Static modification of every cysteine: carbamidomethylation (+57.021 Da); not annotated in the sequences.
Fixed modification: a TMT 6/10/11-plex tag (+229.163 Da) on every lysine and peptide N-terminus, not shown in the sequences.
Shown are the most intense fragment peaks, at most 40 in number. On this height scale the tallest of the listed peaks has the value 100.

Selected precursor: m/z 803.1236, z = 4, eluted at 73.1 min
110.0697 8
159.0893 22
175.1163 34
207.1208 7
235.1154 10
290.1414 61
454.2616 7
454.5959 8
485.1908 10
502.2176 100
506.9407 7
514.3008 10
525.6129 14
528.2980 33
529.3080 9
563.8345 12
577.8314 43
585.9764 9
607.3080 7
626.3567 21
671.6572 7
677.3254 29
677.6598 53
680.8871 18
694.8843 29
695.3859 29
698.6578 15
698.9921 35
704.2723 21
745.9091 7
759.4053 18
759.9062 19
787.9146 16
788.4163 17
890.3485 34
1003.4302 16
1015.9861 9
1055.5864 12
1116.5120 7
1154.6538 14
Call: ALDRLQEVPHEGPM(+15.99)CDLLWSDPDDR
Confidence: secure
PTMs: oxidation on M14
Cleavages seen: 14 of 24
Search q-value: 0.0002
What each peak is:
110.0697 8 imm H
159.0893 22 imm W
175.1163 34 y1
207.1208 7 internal-PH-CO
235.1154 10 internal-PH
290.1414 61 y2
454.2616 7 unassigned
454.5959 8 unassigned
485.1908 10 y4-NH3
502.2176 100 y4
506.9407 7 unassigned
514.3008 10 unassigned
525.6129 14 b12(3+)
528.2980 33 b7(2+)
529.3080 9 b3
563.8345 12 unassigned
577.8314 43 b8(2+)
585.9764 9 unassigned
607.3080 7 unassigned
626.3567 21 b9(2+)
671.6572 7 unassigned
677.3254 29 unassigned
677.6598 53 unassigned
680.8871 18 unassigned
694.8843 29 b10(2+)
695.3859 29 b10(2+)+i
698.6578 15 b16(3+)
698.9921 35 b16(3+)+i
704.2723 21 y6
745.9091 7 unassigned
759.4053 18 b11(2+)
759.9062 19 b11(2+)+i
787.9146 16 b12(2+)
788.4163 17 b12(2+)+i
890.3485 34 y7
1003.4302 16 y8
1015.9861 9 unassigned
1055.5864 12 b7
1116.5120 7 y9
1154.6538 14 b8

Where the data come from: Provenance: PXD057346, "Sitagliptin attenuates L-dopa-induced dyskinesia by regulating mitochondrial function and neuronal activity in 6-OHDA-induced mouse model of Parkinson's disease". Taxonomy: Mus musculus. The sample: run type: fraction series; material: striatum; mixed conditions: vehicle + L-dopa and sitagliptin + L-dopa; fraction: fraction 09. Cleavage enzyme: trypsin. Acquisition: HCD on Orbitrap Exploris 240.